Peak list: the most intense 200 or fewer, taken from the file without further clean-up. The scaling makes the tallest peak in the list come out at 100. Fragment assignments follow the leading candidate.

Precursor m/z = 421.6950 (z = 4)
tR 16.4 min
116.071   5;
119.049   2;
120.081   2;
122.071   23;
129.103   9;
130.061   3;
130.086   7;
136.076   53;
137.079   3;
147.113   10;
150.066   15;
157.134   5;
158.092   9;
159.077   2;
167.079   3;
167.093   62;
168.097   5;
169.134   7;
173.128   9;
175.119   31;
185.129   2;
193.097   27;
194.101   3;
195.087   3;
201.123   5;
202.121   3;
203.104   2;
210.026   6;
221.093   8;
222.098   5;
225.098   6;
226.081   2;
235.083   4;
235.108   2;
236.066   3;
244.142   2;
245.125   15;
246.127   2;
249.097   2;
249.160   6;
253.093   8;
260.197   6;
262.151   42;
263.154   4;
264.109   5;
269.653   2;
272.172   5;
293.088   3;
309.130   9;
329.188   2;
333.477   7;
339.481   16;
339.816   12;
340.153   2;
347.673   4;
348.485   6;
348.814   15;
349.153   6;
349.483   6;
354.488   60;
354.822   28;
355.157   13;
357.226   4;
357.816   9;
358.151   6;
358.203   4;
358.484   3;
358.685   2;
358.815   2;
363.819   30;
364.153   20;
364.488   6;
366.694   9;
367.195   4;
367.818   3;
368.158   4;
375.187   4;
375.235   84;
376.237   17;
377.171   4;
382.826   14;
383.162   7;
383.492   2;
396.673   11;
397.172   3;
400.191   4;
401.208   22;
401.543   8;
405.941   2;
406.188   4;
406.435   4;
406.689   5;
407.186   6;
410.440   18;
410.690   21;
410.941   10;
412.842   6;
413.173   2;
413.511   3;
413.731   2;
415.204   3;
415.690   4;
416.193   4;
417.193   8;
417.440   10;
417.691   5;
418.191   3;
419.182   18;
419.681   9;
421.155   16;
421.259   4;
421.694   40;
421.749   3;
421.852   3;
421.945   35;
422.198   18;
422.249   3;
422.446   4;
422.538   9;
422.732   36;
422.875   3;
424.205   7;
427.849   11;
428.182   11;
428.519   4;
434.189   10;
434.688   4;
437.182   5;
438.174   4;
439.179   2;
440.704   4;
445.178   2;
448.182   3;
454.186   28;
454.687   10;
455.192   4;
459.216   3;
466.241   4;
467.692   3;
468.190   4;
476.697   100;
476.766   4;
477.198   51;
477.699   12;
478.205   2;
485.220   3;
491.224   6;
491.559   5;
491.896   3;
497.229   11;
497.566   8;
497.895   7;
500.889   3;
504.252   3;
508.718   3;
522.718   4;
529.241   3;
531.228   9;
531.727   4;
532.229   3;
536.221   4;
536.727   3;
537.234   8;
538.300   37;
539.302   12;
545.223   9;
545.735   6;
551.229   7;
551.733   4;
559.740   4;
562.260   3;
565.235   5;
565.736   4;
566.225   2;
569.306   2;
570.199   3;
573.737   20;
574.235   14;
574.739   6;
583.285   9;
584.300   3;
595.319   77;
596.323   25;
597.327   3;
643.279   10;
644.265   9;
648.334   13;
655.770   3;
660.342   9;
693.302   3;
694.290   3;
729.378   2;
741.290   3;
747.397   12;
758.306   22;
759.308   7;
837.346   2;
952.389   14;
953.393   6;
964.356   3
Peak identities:
- 175.119: y1 +R
- 262.151: y2 +S
- 375.235: y3 +I
- 538.300: y4 +Y
- 269.653: y4^2
- 595.319: y5 +G
- 366.694: y6^2 +H
- 424.205: y7^2 +D
- 459.216: y11^3
- 497.229: y12^3 +N
- 195.087: b1 +(cam)-H
- 309.130: b2 +N
- 438.174: b3 +E
- 419.182: b6^2 +RQD
- 952.389: b7 +D
- 476.697: b7^2
- 545.223: b8^2 +H
- 363.819: b8^3
- 573.737: b9^2 +G
- 382.826: b9^3
- 437.182: b10^3 +Y
- 158.092: y1-NH3
- 244.142: y2-H2O
- 245.125: y2-NH3
- 357.226: y3-H2O
- 415.204: y7-H2O^2
- 415.690: y7-NH3^2
- 537.234: y9-NH3^2
- 467.692: b7-H2O^2
- 468.190: b7-NH3^2
- 536.221: b8-H2O^2
- 167.093: a1
- 417.193: prec-H2O^4
- 417.440: prec-NH3^4
- 421.694: prec^4
- 173.128: IS-CO internal
- 193.097: GY-CO internal
- 201.123: IS internal
- 221.093: GY internal
- 225.098: DH-CO internal
- 253.093: DH internal
- 358.151: HGY internal
- 400.191: NER internal
- 136.076: immonium Y
- 137.079: immonium Y isotope
- 168.097: a1 isotope
- 194.101: GY-CO internal isotope
- 246.127: y2-NH3 isotope
- 263.154: y2 isotope
- 364.153: b8^3 isotope
- 364.488: b8^3 2nd isotope
- 367.195: y6^2 isotope
- 376.237: y3 isotope
- 383.162: b9^3 isotope
- 416.193: y7-NH3^2 isotope
- 417.691: prec-NH3^4 isotope
- 419.681: b6^2 isotope
- 421.945: prec^4 isotope
- 422.198: prec^4 2nd isotope
- 422.446: prec^4 3rd isotope
- 439.179: b3 isotope
- 477.198: b7^2 isotope
- 477.699: b7^2 2nd isotope
- 478.205: b7^2 3rd isotope
- 497.566: y12^3 isotope
- 536.727: b8-H2O^2 isotope
- 539.302: y4 isotope
- 574.235: b9^2 isotope
- 574.739: b9^2 2nd isotope
- 596.323: y5 isotope
- 597.327: y5 2nd isotope
- 953.393: b7 isotope
Sequence: (cam)-HNERQDDHGYISR 55%; alternatively H(cam)NERQDDHGYISR 30%
Source protein: Alpha-crystallin A chain (Cryaa, P24622)
Taxon: Mus musculus

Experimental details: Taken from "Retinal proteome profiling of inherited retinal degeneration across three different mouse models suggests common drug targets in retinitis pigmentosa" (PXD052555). Organism of origin: Mus musculus. Recorded for this sample: material: retina; genotype: Pde6b rd10 homozygous; health: retinitis pigmentosa model; time: postnatal day 38; setting: dark rearing to postnatal day 28, then cyclic light rearing for 9 days; sex: female. The digest was prepared with trypsin. MS2 spectra: HCD, acquired on Q Exactive.